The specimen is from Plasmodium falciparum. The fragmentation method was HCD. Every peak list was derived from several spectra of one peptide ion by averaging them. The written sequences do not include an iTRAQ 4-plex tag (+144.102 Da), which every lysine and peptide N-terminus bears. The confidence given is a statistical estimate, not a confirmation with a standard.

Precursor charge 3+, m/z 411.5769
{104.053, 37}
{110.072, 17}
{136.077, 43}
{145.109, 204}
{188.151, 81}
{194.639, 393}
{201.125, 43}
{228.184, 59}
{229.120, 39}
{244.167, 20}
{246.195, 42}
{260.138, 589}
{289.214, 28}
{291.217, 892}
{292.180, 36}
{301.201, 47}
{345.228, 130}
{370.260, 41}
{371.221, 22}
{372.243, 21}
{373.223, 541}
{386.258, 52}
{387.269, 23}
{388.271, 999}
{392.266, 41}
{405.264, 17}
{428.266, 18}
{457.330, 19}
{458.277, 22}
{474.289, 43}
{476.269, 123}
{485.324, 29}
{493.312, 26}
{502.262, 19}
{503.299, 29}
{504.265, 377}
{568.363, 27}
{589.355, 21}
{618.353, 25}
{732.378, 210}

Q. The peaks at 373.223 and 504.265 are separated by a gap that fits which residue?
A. A difference of 131.042 is observed; it matches methionine (M), residue mass 131.040.

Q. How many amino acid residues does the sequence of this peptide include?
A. The peptide is 8 residues long.

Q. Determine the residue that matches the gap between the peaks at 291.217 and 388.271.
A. The difference is 97.054, which corresponds to proline (P), residue mass 97.053.

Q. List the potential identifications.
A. {"DIMLDIPK": 0.99}

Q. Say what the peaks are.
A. immonium M 104.053, cleaved tag 145.109, y2++ 194.639, LD-CO internal 201.125, LD internal 229.120, b1 260.138, y1 291.217, a2 345.228, y2-H2O 370.260, b2 373.223, y2 388.271, a3 476.269, b3 504.265, b5 732.378

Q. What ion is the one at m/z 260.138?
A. The ion b1 accounts for m/z 260.138: the first residue (D), charge 1+.